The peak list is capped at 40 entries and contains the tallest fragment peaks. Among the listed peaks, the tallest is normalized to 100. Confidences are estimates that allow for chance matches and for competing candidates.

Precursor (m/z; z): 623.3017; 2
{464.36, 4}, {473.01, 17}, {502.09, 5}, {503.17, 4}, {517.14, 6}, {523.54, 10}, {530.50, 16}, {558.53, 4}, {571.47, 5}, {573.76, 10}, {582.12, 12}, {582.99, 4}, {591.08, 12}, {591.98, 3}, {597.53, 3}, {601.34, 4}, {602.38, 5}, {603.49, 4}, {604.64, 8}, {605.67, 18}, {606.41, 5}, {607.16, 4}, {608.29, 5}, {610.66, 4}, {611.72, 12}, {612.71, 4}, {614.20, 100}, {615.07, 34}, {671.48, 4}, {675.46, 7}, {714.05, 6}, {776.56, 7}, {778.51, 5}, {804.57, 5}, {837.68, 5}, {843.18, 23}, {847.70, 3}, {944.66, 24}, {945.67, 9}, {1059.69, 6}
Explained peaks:
675.46 → y6
776.56 → y7
847.70 → y8
944.66 → y9
473.01 → y9++
1059.69 → y10
530.50 → y10++
571.47 → b6
614.20 → p-H2O++
945.67 → y9 isotope
Assignment: VSDPATGDQVEK (firm)
PTMs: none
Chemical formula: C51H84N14O22
Precursor mass error: +0.3 ppm
Matched intensity: 46%

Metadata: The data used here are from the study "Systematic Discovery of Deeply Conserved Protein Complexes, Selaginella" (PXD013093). Sample organism: Selaginella moellendorffii. Protease for the digest: trypsin. Mass spectrometer: Orbitrap Fusion Lumos. Expect fragment mass errors of up to 0.5 m/z.